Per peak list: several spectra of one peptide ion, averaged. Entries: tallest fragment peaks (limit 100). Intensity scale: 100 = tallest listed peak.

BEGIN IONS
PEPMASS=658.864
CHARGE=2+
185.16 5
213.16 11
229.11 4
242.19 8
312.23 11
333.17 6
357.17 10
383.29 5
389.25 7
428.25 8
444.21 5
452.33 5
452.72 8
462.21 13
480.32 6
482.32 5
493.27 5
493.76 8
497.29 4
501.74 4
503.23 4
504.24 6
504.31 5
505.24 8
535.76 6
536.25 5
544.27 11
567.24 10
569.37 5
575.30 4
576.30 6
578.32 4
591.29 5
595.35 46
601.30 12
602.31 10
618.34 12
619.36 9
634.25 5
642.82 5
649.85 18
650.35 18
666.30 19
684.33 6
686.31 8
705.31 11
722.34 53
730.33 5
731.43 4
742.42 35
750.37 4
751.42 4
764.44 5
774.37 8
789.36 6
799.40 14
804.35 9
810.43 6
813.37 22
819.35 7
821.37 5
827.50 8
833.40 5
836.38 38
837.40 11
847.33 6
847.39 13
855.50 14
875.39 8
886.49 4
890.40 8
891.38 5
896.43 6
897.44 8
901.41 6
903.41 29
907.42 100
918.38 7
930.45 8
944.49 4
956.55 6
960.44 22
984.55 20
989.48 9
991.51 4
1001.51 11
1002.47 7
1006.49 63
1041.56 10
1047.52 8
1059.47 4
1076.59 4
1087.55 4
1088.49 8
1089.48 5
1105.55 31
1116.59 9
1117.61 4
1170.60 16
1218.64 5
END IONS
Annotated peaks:
y3 +GEK 333.17
y4 +E 462.21
y5 +L 575.30
y7 +DF 837.40
y9 +PL 1047.52
b4 480.32
b5 +D 595.35
b6 +F 742.42
b7 +L 855.50
b7^2 428.25
b8 +E 984.55
b9 +G 1041.56
b10 +E 1170.60
b5-NH3 578.32
a2 242.19
a4 452.33
a7 827.50
a8 956.55
prec-H2O^2 649.85
prec-NH3^2 650.35
Candidate peptides:
  RIPLDFLEGEK [99%]
PTMs: none
Explained intensity: 24%
Bonds covered: 8 of 10

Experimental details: Origin (species): Zea mays. Fragmentation mode: CID.